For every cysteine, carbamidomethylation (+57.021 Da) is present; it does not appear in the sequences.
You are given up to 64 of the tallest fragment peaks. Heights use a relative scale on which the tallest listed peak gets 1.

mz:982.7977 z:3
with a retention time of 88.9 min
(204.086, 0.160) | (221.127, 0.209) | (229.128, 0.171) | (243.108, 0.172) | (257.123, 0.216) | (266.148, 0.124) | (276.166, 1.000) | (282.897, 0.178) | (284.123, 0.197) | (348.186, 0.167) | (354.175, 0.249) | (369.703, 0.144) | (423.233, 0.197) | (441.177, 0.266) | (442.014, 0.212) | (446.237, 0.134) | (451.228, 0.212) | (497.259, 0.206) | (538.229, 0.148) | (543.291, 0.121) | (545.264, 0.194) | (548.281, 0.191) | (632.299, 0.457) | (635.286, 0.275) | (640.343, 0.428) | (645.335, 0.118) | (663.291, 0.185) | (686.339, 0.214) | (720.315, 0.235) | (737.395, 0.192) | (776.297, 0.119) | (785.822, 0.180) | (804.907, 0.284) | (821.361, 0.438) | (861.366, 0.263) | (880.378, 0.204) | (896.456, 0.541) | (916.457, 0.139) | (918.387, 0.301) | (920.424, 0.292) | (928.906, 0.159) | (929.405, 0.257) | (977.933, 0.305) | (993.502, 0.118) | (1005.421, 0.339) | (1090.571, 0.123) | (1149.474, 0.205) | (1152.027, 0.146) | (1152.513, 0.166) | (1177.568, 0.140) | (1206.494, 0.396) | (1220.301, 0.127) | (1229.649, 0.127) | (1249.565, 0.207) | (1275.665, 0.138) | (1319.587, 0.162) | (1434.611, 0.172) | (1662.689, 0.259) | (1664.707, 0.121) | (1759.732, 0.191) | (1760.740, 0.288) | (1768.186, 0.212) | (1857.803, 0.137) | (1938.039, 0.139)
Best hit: AGGAPPPPPPGPPPPPMDLGGSSGGGDSGPDTR, 99%
Formula: C126H192N36O44S; Theoretical neutral mass: 2945.3614 Da; Error: +3.4 ppm; Intensity explained: 56%; Backbone bonds with an ion: 20 of 32; Source protein: Adenylyl cyclase-associated protein (CAP1, A0A671U7N5); Specificity: one end was not made by the enzyme
Labelled peaks:
m/z 276.166: y_2
m/z 545.264: y_5
m/z 632.299: y_6
m/z 861.366: y_9
m/z 918.387: y_10
m/z 1005.421: y_11
m/z 1149.474: y_13
m/z 1206.494: y_14
m/z 1319.587: y_15
m/z 1434.611: y_16
m/z 1662.689: y_18
m/z 1759.732: y_19
m/z 880.378: y_19 2+
m/z 928.906: y_20 2+
m/z 257.123: b_4
m/z 354.175: b_5
m/z 451.228: b_6
m/z 548.281: b_7
m/z 645.335: b_8
m/z 896.456: b_11
m/z 993.502: b_12
m/z 1090.571: b_13
m/z 229.128: a_4
m/z 423.233: a_6
m/z 266.148: int. APP
m/z 441.177: int. PPMD
m/z 446.237: int. PPPPG
m/z 538.229: int. PPPMD
m/z 543.291: int. PPPPPG
m/z 635.286: int. PPPPMD
m/z 929.405: y_20 2+ iso1
m/z 1760.740: y_19 iso1

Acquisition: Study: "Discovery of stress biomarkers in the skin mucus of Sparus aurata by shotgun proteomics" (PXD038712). The sample under study is from Sparus aurata. Experimental condition: material: skin mucus; treatment: hypoxia. Protease used: trypsin. Measurements were performed with Q Exactive as the instrument.